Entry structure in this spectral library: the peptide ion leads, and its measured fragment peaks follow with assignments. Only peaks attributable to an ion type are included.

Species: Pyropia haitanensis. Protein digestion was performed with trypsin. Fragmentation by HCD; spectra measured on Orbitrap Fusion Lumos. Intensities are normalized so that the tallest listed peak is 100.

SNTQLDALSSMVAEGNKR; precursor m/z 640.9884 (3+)
[
175.118 / 33 [y1]
185.057 / 16 [b2-NH3]
202.082 / 50 [b2]
230.114 / 43 [int. TQ]
285.122 / 18 [b3-H2O]
300.158 / 42 [int. LDA]
303.132 / 31 [b3]
474.281 / 25 [y4]
527.238 / 17 [b5-NH3]
539.771 / 22 [y10²⁺]
603.315 / 31 [y5]
631.826 / 16 [y12²⁺]
674.361 / 100 [y6]
689.344 / 28 [y13²⁺]
689.844 / 44 [y13²⁺ M+1]
745.895 / 30 [y14²⁺]
746.402 / 38 [y14²⁺ M+1]
773.429 / 84 [y7]
860.444 / 24 [y16²⁺]
904.467 / 42 [y8]
991.508 / 60 [y9]
1078.531 / 90 [y10]
]
P(correct): 0.99